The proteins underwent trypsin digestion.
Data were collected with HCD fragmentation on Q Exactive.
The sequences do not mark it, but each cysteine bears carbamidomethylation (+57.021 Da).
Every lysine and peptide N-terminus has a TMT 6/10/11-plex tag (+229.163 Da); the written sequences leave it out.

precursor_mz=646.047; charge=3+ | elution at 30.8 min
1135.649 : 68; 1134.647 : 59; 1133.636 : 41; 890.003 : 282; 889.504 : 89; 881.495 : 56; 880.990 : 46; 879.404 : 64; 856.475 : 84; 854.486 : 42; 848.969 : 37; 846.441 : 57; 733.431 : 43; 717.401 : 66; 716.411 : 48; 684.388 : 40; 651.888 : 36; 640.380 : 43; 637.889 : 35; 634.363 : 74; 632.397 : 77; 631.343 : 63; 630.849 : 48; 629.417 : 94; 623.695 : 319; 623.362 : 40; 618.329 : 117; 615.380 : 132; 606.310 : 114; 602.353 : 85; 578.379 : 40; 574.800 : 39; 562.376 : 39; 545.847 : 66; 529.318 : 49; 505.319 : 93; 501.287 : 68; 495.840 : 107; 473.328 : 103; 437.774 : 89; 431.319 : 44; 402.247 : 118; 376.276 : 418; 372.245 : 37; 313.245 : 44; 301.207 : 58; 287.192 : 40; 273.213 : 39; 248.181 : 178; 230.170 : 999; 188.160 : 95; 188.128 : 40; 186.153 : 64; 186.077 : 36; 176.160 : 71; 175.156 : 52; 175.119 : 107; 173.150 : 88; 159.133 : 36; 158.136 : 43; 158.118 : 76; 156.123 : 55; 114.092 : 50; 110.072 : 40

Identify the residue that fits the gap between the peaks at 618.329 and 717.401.
A residue mass of 99.068, that of valine (V), matches the observed gap of 99.072.

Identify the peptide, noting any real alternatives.
GTTEVEKVEEK (prob. 99%)

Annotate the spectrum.
cleaved tag at 230.170, b1+ at 287.192, y1+ at 376.276, y2+ at 505.319, y5++ at 545.847, b7++ at 602.353, b4+ at 618.329, y3+ at 634.363, b8++ at 651.888, b9++ at 716.411, b5+ at 717.401, y4+ at 733.431, b6+ at 846.441

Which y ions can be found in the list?
y1, y2, y3, y4 and y5.

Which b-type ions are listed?
b1, b4, b5, b6, b7, b8 and b9.